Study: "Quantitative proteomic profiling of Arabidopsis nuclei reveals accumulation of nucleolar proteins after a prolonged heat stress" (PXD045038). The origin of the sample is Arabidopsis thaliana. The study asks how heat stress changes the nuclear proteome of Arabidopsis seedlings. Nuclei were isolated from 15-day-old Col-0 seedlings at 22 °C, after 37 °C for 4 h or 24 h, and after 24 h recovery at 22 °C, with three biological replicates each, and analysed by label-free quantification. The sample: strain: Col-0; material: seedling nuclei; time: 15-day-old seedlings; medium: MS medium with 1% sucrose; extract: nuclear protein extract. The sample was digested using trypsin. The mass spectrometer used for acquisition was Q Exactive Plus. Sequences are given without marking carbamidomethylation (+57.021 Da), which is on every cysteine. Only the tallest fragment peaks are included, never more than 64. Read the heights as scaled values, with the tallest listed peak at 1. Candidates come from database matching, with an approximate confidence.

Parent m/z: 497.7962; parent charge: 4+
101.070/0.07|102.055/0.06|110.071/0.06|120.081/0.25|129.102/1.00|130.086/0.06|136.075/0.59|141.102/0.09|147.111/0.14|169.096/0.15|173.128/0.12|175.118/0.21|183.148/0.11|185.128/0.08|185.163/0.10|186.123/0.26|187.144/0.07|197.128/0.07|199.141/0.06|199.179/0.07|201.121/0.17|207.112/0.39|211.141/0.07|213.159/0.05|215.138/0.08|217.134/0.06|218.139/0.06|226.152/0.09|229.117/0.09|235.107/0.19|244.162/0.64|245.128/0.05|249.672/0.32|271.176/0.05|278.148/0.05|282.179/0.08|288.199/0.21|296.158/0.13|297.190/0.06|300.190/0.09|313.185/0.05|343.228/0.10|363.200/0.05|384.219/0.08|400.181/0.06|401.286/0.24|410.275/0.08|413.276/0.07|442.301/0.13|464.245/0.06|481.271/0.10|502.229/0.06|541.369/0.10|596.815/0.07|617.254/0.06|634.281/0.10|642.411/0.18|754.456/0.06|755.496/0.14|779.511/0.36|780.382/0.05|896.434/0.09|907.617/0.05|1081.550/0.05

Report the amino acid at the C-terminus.
Residue: arginine (R).

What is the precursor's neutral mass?
The calculation (m/z − 1.00728) × 4 returns 1987.156 Da.

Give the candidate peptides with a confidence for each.
GKPPTPFEQVKPALPILR
Confidence: 99%
Lower-ranked matches: none

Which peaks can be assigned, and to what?
y1 at 175.118; y2 at 288.199; y3 at 401.286; y4^2+ at 249.672; y7 at 779.511; y8 at 907.617; y13^2+ at 754.456; b2 at 186.123; b5 at 481.271; b7^2+ at 363.200; b10 at 1081.550; y2-NH3 at 271.176; b2-NH3 at 169.096; b5-NH3 at 464.245; b11-NH3^2+ at 596.815; PPT-H2O internal at 278.148; PAL internal at 282.179; PPT internal at 296.158; KPA internal at 297.190; KPAL internal at 410.275; PFEQ internal at 502.229; imm. Q at 101.070; imm. E at 102.055; imm. F at 120.081
Probably mixed in: AYVENGVLTVVVPK, 3+, precursor 496.62. Ions: y1 at 147.111; b2 at 235.107; y2 at 244.162; y4 at 442.301; y5 at 541.369; b6 at 634.281; y6 at 642.411; y7 at 755.496